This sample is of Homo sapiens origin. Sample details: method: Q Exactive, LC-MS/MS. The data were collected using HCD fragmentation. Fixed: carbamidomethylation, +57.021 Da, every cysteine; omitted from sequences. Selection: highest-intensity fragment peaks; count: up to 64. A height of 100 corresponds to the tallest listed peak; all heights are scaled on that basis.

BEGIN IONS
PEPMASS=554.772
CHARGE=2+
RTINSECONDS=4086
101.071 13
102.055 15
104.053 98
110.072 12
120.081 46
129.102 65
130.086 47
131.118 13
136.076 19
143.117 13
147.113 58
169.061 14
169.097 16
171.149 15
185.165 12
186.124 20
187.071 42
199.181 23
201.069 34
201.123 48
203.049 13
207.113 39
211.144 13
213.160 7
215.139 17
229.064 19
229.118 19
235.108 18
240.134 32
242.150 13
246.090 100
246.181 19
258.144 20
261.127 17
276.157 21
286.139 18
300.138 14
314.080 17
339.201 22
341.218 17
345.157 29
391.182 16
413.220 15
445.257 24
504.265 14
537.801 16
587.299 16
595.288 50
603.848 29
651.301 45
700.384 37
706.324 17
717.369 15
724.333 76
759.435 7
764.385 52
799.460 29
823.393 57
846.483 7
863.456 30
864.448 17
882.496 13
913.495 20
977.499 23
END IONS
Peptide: MNVLM(ox)LDEK
Confidence: very strong, 99%
Also possible: nothing close
Elemental formula: C46H81N11O16S2; Bond coverage: 8 of 8; Source protein: Glycine amidinotransferase, mitochondrial (GATM, P50440); Residues: 360-368; Taxon: Homo sapiens; Residues whose order the peaks leave open: none
Peak annotations:
- 147.11: y(1)
- 276.16: y(2)
- 391.18: y(3)
- 504.27: y(4)
- 651.30: y(5)
- 764.39: y(6)
- 863.46: y(7)
- 977.50: y(8)
- 246.09: b(2)
- 345.16: b(3)
- 129.10: y(1)-18
- 130.09: y(1)-17
- 258.14: y(2)-18
- 587.30: y(5)-64
- 700.38: y(6)-64
- 799.46: y(7)-64
- 913.50: y(8)-64
- 229.06: b(2)-17
- 102.06: imm E
- 104.05: imm M